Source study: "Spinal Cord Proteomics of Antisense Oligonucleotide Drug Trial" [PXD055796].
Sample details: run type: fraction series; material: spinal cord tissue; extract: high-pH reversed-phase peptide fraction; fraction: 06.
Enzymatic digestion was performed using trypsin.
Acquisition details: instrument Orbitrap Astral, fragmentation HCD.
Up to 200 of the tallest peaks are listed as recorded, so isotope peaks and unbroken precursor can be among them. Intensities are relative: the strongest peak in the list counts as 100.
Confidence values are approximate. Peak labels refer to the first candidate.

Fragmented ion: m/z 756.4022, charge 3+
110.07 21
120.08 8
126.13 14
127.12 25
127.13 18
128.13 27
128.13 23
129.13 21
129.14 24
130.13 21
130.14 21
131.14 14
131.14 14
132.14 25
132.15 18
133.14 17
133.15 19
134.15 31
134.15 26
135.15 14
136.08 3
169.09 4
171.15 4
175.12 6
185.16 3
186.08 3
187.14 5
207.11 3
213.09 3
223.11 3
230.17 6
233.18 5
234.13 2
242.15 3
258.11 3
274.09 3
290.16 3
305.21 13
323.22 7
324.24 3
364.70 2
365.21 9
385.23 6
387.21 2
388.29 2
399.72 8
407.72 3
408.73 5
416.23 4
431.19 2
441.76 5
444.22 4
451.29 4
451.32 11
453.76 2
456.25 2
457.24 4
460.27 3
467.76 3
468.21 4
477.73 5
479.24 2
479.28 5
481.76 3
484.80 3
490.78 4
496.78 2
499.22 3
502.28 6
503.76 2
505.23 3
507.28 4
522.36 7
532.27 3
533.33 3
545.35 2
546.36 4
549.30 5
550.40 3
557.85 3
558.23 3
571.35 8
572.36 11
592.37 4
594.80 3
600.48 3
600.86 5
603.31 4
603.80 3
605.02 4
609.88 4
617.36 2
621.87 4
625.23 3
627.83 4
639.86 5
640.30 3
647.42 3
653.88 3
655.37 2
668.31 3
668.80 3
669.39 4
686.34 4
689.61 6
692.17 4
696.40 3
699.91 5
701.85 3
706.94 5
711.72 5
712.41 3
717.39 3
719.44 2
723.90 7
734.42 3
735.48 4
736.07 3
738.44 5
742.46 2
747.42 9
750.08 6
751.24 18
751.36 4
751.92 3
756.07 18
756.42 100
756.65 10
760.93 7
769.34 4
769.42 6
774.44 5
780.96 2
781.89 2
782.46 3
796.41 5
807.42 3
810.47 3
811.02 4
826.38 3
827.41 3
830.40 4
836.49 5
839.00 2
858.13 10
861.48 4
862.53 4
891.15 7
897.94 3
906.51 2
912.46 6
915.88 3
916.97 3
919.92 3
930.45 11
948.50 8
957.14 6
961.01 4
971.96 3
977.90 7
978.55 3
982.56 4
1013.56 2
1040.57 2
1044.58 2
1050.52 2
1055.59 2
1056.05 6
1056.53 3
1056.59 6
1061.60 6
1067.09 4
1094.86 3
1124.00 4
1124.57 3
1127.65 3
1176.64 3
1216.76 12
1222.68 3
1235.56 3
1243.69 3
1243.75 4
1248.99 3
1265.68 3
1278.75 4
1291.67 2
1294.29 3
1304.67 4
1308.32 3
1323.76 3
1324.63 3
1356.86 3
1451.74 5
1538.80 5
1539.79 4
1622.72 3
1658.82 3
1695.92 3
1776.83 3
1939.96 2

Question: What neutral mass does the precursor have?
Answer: Multiplying (m/z − 1.00728) by 3 gives a neutral mass of 2266.185 Da.

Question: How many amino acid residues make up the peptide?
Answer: Residues: 18.

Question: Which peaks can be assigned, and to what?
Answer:
110.07 → H immonium
120.08 → F immonium
126.13 → reporter
127.12 → reporter
127.13 → reporter
128.13 → reporter
128.13 → reporter
129.13 → reporter
129.14 → reporter
130.13 → reporter
130.14 → reporter
131.14 → reporter
131.14 → reporter
132.14 → reporter
132.15 → reporter
133.14 → reporter
133.15 → reporter
134.15 → reporter
134.15 → reporter
135.15 → reporter
175.12 → y1
305.21 → intact tag
365.21 → b4^2
399.72 → b5-H2O^2
408.73 → b5^2
444.22 → y4-NH3
451.29 → a2
479.28 → b2
592.37 → b3
594.80 → b8-H2O^2
669.39 → y6-H2O
774.44 → y7
781.89 → b12-H2O^2
861.48 → y8
948.50 → y9
1044.58 → y10-NH3
1061.60 → y10
1304.67 → y12
1451.74 → y13
1538.80 → y14
1658.82 → y15-NH3

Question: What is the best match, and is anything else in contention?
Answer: [+304.2071]-SSIHSFQDLSSSILAQSR
Confidence: 0.99

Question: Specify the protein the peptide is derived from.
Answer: Perilipin-3 (PLIN3, O60664), residues 374 to 391.

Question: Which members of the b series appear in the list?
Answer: b2, b3, b4 and b5.